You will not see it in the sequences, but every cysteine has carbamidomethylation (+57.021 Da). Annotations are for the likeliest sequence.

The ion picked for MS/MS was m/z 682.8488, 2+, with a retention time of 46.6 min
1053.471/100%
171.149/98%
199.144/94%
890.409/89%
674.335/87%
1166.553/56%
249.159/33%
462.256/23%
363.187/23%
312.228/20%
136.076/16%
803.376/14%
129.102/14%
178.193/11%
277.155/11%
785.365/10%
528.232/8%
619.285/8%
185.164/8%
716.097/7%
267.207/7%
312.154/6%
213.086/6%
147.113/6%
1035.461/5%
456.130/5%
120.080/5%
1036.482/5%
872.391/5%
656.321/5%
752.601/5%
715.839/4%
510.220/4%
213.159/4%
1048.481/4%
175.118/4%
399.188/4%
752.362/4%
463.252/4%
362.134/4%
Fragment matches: {"y1": 147.11, "y3": 363.19, "y4": 462.26, "y6": 674.34, "y7": 803.38, "y8": 890.41, "y9": 1053.47, "y10": 1166.55, "b2": 199.14, "b3": 312.23, "y1-H2O": 129.10, "y6-H2O": 656.32, "y7-H2O": 785.37, "y8-H2O": 872.39, "y9-H2O": 1035.46, "a2": 171.15, "int. VI-CO": 185.16, "int. PD": 213.09, "int. VI": 213.16, "int. IY-CO": 249.16, "int. IY": 277.16, "int. PDV": 312.15, "int. PDVS": 399.19, "int. VIYS": 463.25, "int. PDVSE": 528.23, "imm(Y)": 136.08}
Best match: VVIYSEPDVSEK, 0.99
Calculated mass: 1363.6871 Da; Precursor error: -3.0 ppm; Intensity explained: 91%; Backbone bonds with an ion: 8 of 11; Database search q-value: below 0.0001; Source protein: Beta/gamma crystallin domain-containing protein 1 (CRYBG1, Q9Y4K1); Protein's organism: Homo sapiens

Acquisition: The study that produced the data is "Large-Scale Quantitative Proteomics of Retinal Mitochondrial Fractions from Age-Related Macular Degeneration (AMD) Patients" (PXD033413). The sample was taken from Homo sapiens. Recorded for this sample: material: retinal pigment epithelium, organelle-enriched fraction; clinical group: no AMD (Minnesota Grading System stage 1). Proteolysis: trypsin. The mass spectrometer used for acquisition was Orbitrap Fusion Lumos.